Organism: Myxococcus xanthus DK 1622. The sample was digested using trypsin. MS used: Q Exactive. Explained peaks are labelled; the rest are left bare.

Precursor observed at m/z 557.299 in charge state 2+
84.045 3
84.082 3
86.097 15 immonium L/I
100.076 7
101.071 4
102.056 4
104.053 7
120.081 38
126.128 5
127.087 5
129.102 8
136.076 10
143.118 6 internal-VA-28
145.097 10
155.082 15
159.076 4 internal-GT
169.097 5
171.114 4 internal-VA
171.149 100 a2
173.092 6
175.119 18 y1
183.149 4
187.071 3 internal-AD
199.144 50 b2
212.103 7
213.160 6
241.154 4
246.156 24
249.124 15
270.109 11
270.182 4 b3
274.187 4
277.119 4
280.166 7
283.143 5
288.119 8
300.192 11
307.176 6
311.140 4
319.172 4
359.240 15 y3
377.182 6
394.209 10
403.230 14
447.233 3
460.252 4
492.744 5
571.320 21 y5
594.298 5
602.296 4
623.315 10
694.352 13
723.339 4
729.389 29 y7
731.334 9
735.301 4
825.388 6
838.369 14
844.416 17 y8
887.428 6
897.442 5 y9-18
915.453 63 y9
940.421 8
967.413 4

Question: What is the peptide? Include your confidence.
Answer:
#1 VVADGTPDALR, 0.99
Looks chimeric with: FEDEFQSGR, 2+, precursor 557.74. Ions: b2 (277.119), y3 (319.172), y4 (447.233), y5 (594.298), y6 (723.339), y7 (838.369), y8 (967.413)